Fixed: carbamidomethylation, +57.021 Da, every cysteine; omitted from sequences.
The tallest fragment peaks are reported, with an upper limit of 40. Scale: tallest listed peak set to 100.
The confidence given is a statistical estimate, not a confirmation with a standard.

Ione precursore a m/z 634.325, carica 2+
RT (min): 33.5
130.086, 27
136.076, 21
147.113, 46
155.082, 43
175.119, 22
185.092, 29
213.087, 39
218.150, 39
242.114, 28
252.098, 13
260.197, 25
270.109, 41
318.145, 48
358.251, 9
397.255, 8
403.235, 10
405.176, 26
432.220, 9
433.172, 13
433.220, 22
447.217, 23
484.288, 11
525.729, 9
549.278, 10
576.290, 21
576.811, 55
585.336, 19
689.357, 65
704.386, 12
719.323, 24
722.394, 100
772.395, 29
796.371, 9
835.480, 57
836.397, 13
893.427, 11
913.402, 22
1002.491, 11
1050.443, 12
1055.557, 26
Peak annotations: 722.394 = y_6, 835.480 = y_7, 576.811 = y_10^2, 318.145 = internal-PGY, 147.113 = y_1, 155.082 = internal-PG, 270.109 = b_3, 213.087 = b_2, 185.092 = a_2, 242.114 = a_3, 130.086 = y_1-NH3, 1055.557 = y_9, 405.176 = a_4, 260.197 = y_2, 136.076 = immonium Y, 585.336 = y_5, 433.172 = b_4, 252.098 = b_3-H2O, 704.386 = y_6-H2O, 484.288 = y_4, 397.255 = y_3
First choice: DPGYIHTSHLK
Posterior probability: 99%
Formula: C57H86N16O17 | Bonds covered: 10 of 10 | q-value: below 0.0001 | Measured neutral mass: 1266.635 Da | Residues whose order the peaks leave open: none

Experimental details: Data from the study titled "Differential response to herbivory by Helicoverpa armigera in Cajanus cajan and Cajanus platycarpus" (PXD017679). Source organism: Cajanus cajan. The sample: material: leaf. The protease here was trypsin. MS used: Q Exactive HF.